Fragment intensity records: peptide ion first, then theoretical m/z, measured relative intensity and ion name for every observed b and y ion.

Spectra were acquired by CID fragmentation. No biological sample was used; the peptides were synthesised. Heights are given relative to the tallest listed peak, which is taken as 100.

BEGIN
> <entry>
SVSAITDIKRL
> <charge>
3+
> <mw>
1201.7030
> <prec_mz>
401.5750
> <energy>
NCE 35
Product m/z,Abund,annotation
508.809,100,y9(2+)
187.108,17,b2
265.195,10,y4(2+)
465.293,5,y8(2+)
429.774,4,y7(2+)
373.232,2,y6(2+)
345.177,1,b4
274.140,1,b3
536.311,1,b10(2+)
558.343,1,y10(2+)
132.102,1,y1
322.708,1,y5(2+)
288.203,1,y2
559.309,1,b6
416.298,1,y3
644.409,1,y5
674.336,1,b7
529.382,1,y4
745.457,1,y6
458.261,1,b5
208.653,1,y3(2+)
858.541,1,y7
1016.610,1,y9
787.420,1,b8
END

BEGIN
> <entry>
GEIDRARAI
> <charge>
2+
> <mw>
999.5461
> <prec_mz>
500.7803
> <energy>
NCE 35
Product m/z,Abund,annotation
407.748,100,y7(2+)
293.693,94,y5(2+)
399.714,35,b7(2+)
351.206,19,y6(2+)
435.233,19,b8(2+)
430.277,14,y4
187.071,11,b2
571.283,7,b5
798.422,5,b7
472.270,4,y8(2+)
203.139,4,y2
359.240,4,y3
300.155,3,b3
642.321,3,b6
415.182,3,b4
286.145,1,b5(2+)
586.378,1,y5
869.459,1,b8
701.405,1,y6
321.664,1,b6(2+)
814.489,1,y7
END

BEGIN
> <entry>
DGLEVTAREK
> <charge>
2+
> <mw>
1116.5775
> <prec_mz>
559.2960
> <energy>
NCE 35
Product m/z,Abund,annotation
501.783,100,y9(2+)
604.341,52,y5
703.410,39,y6
832.452,22,y7
503.294,15,y4
416.730,15,y7(2+)
415.182,15,b4
286.140,11,b3
473.272,10,y8(2+)
971.479,7,b9
432.257,6,y3
514.251,4,b5
842.437,4,b8
486.243,4,b9(2+)
686.336,4,b7
352.208,2,y6(2+)
615.298,2,b6
276.155,2,y2
302.674,1,y5(2+)
173.056,1,b2
945.536,1,y8
421.722,1,b8(2+)
1002.558,1,y9
END

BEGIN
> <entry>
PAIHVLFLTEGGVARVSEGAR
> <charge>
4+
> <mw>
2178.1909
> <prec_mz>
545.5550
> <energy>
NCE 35
Product m/z,Abund,annotation
529.789,100,y11(2+)
594.310,73,y12(2+)
645.355,64,b19(3+)
644.834,63,y13(2+)
518.309,51,b5
774.910,46,y15(2+)
701.376,40,y14(2+)
519.252,39,y5
501.278,33,y10(2+)
446.276,29,b8(2+)
496.800,27,b9(2+)
430.225,26,y13(3+)
631.393,24,b6
316.200,23,b6(2+)
389.734,21,b7(2+)
778.461,20,b7
432.220,20,y4
423.233,19,y8(2+)
626.348,18,b18(3+)
703.396,17,b14(2+)
694.720,17,y20(3+)
633.346,16,y18(3+)
419.240,15,b4
472.767,15,y9(2+)
587.660,14,y17(3+)
561.321,14,b10(2+)
891.545,11,b8
583.333,11,b17(3+)
521.300,11,b15(3+)
589.832,10,b11(2+)
667.877,10,b13(2+)
175.119,9,y1
303.178,9,y3
618.321,8,y6
618.343,8,b12(2+)
259.658,8,b5(2+)
831.452,7,y16(2+)
260.130,6,y5(2+)
774.422,5,y7
781.446,5,b15(2+)
396.542,5,y12(3+)
554.323,5,b16(3+)
554.637,5,y16(3+)
944.527,5,y9
387.714,4,y7(2+)
334.521,4,y10(3+)
246.156,4,y2
315.514,3,y9(3+)
282.181,3,b3
282.491,3,y8(3+)
992.593,3,b9
874.496,3,b17(2+)
169.097,3,b2
845.459,2,y8
1006.058,1,y19(2+)
1003.047,1,b20(2+)
210.124,1,b4(2+)
949.516,1,y18(2+)
967.528,1,b19(2+)
END

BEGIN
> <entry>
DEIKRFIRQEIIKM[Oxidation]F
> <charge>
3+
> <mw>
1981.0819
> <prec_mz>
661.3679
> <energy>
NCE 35
Product m/z,Abund,annotation
835.491,100,b13(2+)
771.444,17,b12(2+)
714.902,10,b11(2+)
529.809,4,b8(2+)
313.122,4,y2
642.357,4,b5
909.009,3,b14(2+)
441.217,2,y3
554.301,2,y4
593.838,2,b9(2+)
597.339,1,y9(2+)
812.971,1,y12(2+)
796.427,1,y6
540.797,1,y8(2+)
748.924,1,y11(2+)
869.513,1,y13(2+)
486.256,1,b4
1058.611,1,b8
924.486,1,y7
358.161,1,b3
789.425,1,b6
670.873,1,y10(2+)
245.077,1,b2
667.385,1,y5
395.216,1,b6(2+)
902.509,1,b7
334.196,1,y5(2+)
221.112,1,y3(2+)
1080.587,1,y8
1193.671,1,y9
1315.712,1,b10
658.359,1,b10(2+)
1428.796,1,b11
1186.669,1,b9
1541.880,1,b12
1496.841,1,y11
END

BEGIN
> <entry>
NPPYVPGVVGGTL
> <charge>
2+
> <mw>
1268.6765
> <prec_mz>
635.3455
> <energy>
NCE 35
Product m/z,Abund,annotation
699.404,100,y8
571.287,82,b5
824.430,22,b8
446.261,20,y5
923.499,19,b9
798.472,19,y9
472.219,15,b4
602.351,9,y7
1037.542,5,b11
347.193,3,y4
980.520,3,b10
668.340,3,b6
1138.589,2,b12
725.362,1,b7
233.150,1,y2
290.171,1,y3
545.329,1,y6
212.103,1,b2
309.156,1,b3
1058.588,1,y11
1155.641,1,y12
961.535,1,y10
END

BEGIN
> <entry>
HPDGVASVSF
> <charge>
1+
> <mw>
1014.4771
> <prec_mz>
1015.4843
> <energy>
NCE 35
Product m/z,Abund,annotation
878.425,100,y9
763.373,89,b8
850.405,37,b9
781.373,30,y8
666.346,28,y7
577.273,14,b6
664.305,13,b7
506.236,9,b5
510.256,6,y5
439.219,4,y4
350.146,2,b3
609.324,2,y6
407.167,2,b4
352.187,1,y3
END

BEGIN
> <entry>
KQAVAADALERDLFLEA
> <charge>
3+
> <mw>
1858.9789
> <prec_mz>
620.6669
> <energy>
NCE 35
Product m/z,Abund,annotation
821.452,100,b15(2+)
764.910,76,b14(2+)
691.375,38,b13(2+)
479.250,10,y4
885.973,7,b16(2+)
332.182,5,y3
219.098,3,y2
577.320,3,b11(2+)
766.901,2,y14(2+)
592.334,2,y5
634.833,2,b12(2+)
755.405,2,b8
499.269,1,b10(2+)
434.748,1,b9(2+)
707.361,1,y6
992.505,1,y8
863.462,1,y7
684.367,1,b7
868.489,1,b9
496.756,1,y8(2+)
378.206,1,b8(2+)
866.449,1,y16(2+)
498.303,1,b5
427.266,1,b4
569.341,1,b6
342.687,1,b7(2+)
802.420,1,y15(2+)
1105.589,1,y9
588.817,1,y10(2+)
717.367,1,y13(2+)
997.531,1,b10
214.137,1,b4(2+)
285.174,1,b6(2+)
328.198,1,b3
END

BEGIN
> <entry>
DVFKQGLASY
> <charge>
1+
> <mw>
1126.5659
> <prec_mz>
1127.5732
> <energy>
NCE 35
Product m/z,Abund,annotation
859.467,100,b8
946.499,88,b9
788.430,57,b7
618.325,51,b5
913.478,51,y8
766.409,45,y7
1012.546,43,y9
638.314,23,y6
675.346,11,b6
490.266,10,b4
362.171,4,b3
453.234,1,y4
510.256,1,y5
340.150,1,y3
END

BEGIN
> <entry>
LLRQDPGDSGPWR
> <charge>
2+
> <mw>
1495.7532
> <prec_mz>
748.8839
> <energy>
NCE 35
Product m/z,Abund,annotation
626.362,100,b5
871.406,89,y8
602.305,62,y5
895.463,45,b8
717.331,4,y6
383.277,3,b3
515.273,2,y4
692.342,2,y12(2+)
1322.649,2,b12
1039.517,1,b10
986.433,1,y9
511.335,1,b4
661.828,1,b12(2+)
635.800,1,y11(2+)
361.198,1,y2
458.251,1,y3
1114.491,1,y10
982.495,1,b9
520.262,1,b10(2+)
723.415,1,b6
436.206,1,y8(2+)
491.751,1,b9(2+)
387.680,1,y7(2+)
774.353,1,y7
359.169,1,y6(2+)
493.720,1,y9(2+)
227.175,1,b2
362.211,1,b6(2+)
448.235,1,b8(2+)
END

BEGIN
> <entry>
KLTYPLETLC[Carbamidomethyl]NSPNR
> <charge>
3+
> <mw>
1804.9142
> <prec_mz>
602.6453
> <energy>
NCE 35
Product m/z,Abund,annotation
747.320,100,y6
587.290,65,y5
710.861,59,b12(2+)
473.247,53,y4
473.766,53,b8(2+)
386.215,49,y3
506.297,46,b4
667.345,37,b11(2+)
530.308,33,b9(2+)
946.524,28,b8
374.164,27,y6(2+)
481.230,23,y8(2+)
650.819,21,y11(2+)
845.477,20,b7
1059.609,18,b9
430.706,14,y7(2+)
343.234,11,b3
732.351,10,y12(2+)
716.434,10,b6
816.409,9,b14(2+)
545.751,8,y9(2+)
610.323,8,b10(2+)
860.404,8,y7
423.242,8,b7(2+)
961.452,8,y8
839.417,5,y14(2+)
294.148,3,y5(2+)
759.387,3,b13(2+)
175.119,3,y1
289.162,3,y2
242.186,2,b2
1219.639,2,b10
302.179,2,b5(2+)
1090.495,1,y9
1333.682,1,b11
237.127,1,y4(2+)
193.611,1,y3(2+)
1203.579,1,y10
602.293,1,y10(2+)
1420.714,1,b12
603.350,1,b5
172.121,1,b3(2+)
END

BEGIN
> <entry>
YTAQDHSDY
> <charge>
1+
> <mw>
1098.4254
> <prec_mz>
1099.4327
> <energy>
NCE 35
Product m/z,Abund,annotation
918.359,100,b8
716.300,53,b6
803.332,48,b7
521.199,35,y4
835.322,35,y7
636.226,19,y5
936.369,13,y8
764.285,10,y6
579.241,3,b5
464.214,1,b4
384.140,1,y3
336.155,1,b3
END

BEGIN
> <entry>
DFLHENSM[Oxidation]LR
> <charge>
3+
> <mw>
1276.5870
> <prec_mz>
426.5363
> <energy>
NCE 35
Product m/z,Abund,annotation
508.253,100,y8(2+)
263.103,15,b2
451.711,5,y7(2+)
288.203,4,y2
378.669,3,b6(2+)
175.119,3,y1
261.639,3,y4(2+)
435.238,2,y3
495.703,2,b8(2+)
522.270,2,y4
581.787,2,y9(2+)
552.245,1,b9(2+)
765.356,1,y6
376.187,1,b3
513.246,1,b4
756.331,1,b6
383.182,1,y6(2+)
218.123,1,y3(2+)
642.288,1,b5
636.313,1,y5
318.660,1,y5(2+)
843.363,1,b7
257.126,1,b4(2+)
990.399,1,b8
END